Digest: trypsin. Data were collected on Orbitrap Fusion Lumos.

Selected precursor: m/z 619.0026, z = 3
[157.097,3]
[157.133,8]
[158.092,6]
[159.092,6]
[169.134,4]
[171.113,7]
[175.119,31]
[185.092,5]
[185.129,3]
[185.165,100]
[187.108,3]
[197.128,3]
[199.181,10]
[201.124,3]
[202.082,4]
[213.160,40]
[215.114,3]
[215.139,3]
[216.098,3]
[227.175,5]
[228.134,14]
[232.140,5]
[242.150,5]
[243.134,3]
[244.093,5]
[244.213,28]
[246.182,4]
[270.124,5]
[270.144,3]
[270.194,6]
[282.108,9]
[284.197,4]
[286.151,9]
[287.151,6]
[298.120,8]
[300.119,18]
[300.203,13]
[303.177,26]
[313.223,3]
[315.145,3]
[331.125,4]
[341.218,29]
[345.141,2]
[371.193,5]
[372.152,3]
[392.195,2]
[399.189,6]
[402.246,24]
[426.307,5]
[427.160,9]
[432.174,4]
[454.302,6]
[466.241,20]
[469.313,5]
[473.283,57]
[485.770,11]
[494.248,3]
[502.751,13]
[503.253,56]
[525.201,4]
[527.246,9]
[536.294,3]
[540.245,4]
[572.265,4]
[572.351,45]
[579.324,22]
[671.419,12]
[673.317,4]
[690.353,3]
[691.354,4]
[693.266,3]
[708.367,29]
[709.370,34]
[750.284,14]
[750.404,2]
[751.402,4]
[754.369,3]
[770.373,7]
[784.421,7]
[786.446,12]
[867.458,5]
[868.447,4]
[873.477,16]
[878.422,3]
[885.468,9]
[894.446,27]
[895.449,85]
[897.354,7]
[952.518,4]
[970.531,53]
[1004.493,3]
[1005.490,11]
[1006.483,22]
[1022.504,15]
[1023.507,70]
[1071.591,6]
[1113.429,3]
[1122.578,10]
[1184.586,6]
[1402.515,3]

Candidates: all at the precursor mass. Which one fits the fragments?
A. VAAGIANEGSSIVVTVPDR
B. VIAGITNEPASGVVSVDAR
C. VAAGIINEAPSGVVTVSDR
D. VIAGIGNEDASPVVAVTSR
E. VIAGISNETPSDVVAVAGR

Answer: E

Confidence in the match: high
Peak assignments: 175.119 y1; 232.140 y2; 303.177 y3; 402.246 y4; 473.283 y5; 572.351 y6; 671.419 y7; 786.446 y8; 873.477 y9; 970.531 y10; 485.770 y10++; 536.294 y11++; 213.160 b2; 284.197 b3; 341.218 b4; 454.302 b5; 784.421 b8; 885.468 b9; 1184.586 b12; 158.092 y1-NH3; 215.114 y2-NH3; 286.151 y3-NH3; 952.518 y10-H2O; 867.458 b9-H2O; 868.447 b9-NH3; 185.165 a2; 313.223 a4; 426.307 a5; 157.097 internal-PS-CO; 157.133 internal-IA-CO; 171.113 internal-GI; 185.092 internal-PS; 185.129 internal-IA; 201.124 internal-IS; 202.082 internal-SN; 216.098 internal-NE-CO; 228.134 internal-VAG; 242.150 internal-IAG; 244.093 internal-NE; 282.108 internal-PSD-H2O; 300.119 internal-PSD; 331.125 internal-SNE; 345.141 internal-NET; 399.189 internal-PSDV; 432.174 internal-SNET
Another precursor seems to contribute: LVQWELYQR/2 at m/z 617.83, with 466.241 y3; 579.324 y4; 708.367 y5; 894.446 y6; 1022.504 y7